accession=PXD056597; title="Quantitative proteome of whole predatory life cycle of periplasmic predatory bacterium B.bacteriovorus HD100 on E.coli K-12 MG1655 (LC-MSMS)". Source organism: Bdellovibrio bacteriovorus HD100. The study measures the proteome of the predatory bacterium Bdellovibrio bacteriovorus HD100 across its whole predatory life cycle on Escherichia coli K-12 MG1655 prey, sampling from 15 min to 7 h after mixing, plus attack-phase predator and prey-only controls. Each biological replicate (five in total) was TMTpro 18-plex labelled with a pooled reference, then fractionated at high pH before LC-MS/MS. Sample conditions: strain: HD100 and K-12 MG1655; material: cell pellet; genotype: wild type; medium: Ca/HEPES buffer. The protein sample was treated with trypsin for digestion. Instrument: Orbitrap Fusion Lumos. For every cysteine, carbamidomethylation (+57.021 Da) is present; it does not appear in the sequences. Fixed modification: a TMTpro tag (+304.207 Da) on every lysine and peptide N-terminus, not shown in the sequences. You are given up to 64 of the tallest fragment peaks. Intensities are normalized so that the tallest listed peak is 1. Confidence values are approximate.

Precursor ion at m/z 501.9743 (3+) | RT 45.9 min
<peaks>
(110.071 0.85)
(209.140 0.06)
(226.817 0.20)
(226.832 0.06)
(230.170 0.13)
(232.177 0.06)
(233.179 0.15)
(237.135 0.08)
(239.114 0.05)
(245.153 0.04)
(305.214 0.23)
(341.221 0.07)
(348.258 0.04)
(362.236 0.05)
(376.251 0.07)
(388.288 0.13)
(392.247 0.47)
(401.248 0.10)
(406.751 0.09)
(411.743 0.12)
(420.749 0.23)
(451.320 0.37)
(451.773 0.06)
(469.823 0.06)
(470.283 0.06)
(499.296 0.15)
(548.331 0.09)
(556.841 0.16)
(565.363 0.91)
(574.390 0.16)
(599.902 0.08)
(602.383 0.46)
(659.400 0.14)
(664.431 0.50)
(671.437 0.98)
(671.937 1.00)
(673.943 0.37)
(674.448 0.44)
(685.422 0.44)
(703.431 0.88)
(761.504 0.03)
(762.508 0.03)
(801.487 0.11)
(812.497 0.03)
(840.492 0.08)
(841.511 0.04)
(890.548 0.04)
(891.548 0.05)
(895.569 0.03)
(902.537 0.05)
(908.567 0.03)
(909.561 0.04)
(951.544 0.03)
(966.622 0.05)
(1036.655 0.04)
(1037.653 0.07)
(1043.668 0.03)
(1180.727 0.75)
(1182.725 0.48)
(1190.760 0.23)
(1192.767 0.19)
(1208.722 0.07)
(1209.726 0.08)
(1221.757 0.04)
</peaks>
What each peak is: y1 +K (451.320); y2 +N (565.363); y3 +V (664.431); y4 +H (801.487); y4 2+ (401.248); y5 +T (902.537); y5 2+ (451.773); y7 2+ +PL (556.841); b1 +S (392.247); b3 +PL (602.383); b4 +T (703.431); b5 +H (840.492); b5 2+ (420.749); b6 2+ +V (470.283); y2-NH3 (548.331); b4-H2O (685.422); b5-H2O 2+ (411.743); a3 (574.390); a5 (812.497); HV-CO internal (209.140); HV internal (237.135); TH internal (239.114); Imm-H (110.071); intact tag (305.214)
First choice: SPLTHVNK [high]
Mass error: -3.7 ppm; Cleavages seen: 6 of 7; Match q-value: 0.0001; Neutral mass: 1502.901 Da; Stretches of unproven order: P2-L3